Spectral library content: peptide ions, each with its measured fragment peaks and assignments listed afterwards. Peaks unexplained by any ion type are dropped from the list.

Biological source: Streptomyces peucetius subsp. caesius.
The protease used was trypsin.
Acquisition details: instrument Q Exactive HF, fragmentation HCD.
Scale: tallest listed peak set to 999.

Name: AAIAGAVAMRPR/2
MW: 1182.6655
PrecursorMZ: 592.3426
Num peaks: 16
86.097 999 imm. L/I
112.088 141 imm. R-NH3
143.082 123 b2
158.093 123 y1-NH3
175.120 452 y1
256.166 295 b3
272.173 157 y2
464.764 152 y9++
521.311 138 y10++
613.328 114 y5-NH3
630.358 110 y5
729.420 109 y6
840.449 166 y8-NH3
857.481 252 y8
911.495 156 y9-NH3
928.515 175 y9
P(correct): 0.99

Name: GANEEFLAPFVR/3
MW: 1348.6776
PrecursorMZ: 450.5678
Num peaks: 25
101.071 108 a2
102.056 44 imm. E
120.081 417 imm. F
129.066 92 b2
158.093 56 y1-NH3
175.119 312 y1
186.089 50 internal-AN
217.134 117 internal-PF-CO
219.150 42 internal-FV-CO
226.082 61 b3-NH3
244.093 69 internal-NE
245.129 109 internal-PF
247.144 43 internal-FV
257.161 81 y2-NH3
259.659 319 y4++
274.188 135 y2
344.196 54 internal-PFV
373.136 100 internal-NEE
421.255 270 y3
501.287 105 y4-NH3
518.309 999 y4
589.347 252 y5
631.243 53 b6-NH3
648.256 69 b6
702.429 95 y6
P(correct): 0.99

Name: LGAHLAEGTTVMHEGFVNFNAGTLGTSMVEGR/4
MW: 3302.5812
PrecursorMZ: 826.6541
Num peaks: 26
232.141 217 y2
258.109 109 internal-AEG
262.119 134 internal-NF
351.215 84 a4
361.183 132 y3
379.209 183 b4
460.251 150 y4
464.297 120 a5
492.294 220 b5
563.333 118 b6
591.292 143 y5
678.325 251 y6
692.378 99 b7
724.354 85 b14++
752.866 82 b15++
779.370 275 y7
818.390 164 y8-H2O
836.393 999 y8
875.934 164 b17++
931.463 96 y9-H2O
932.956 340 b18++
949.477 254 y9
1006.493 123 b19++
1032.540 84 b11-H2O
1089.533 155 y11-H2O
1107.545 215 y11
P(correct): 0.99

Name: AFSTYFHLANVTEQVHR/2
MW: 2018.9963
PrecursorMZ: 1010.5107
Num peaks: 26
175.119 537 y1
191.118 171 a2
219.113 245 b2
223.156 93 internal-HL-CO
251.149 143 internal-HL
285.136 129 internal-FH
288.134 118 b3-H2O
312.178 134 y2
389.180 181 b4-H2O
539.305 163 y4
652.344 185 y11++
668.339 155 y5
769.389 281 y6
826.388 108 a7
854.384 195 b7
868.457 84 y7
939.474 89 a8
967.473 96 b8
982.503 360 y8
1036.519 96 y9-NH3
1038.519 81 b9
1053.543 999 y9
1166.629 838 y10
1303.690 591 y11
1450.767 266 y12
1451.764 272 y12 isotope
P(correct): 0.99

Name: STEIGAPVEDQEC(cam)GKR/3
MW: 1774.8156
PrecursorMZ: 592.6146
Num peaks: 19
161.092 256 a2
171.077 774 b2-H2O
175.119 472 y1
189.087 273 b2
226.119 129 internal-GAP
300.120 684 b3-H2O
318.129 254 b3
326.171 169 internal-PVE
441.197 127 internal-PVED
511.220 145 y8++
520.270 183 y4
609.283 999 y10++
649.306 140 y5
673.310 179 y12++
777.363 197 y6
892.396 408 y7
1021.439 566 y8
1120.514 197 y9
1217.559 348 y10
P(correct): 0.99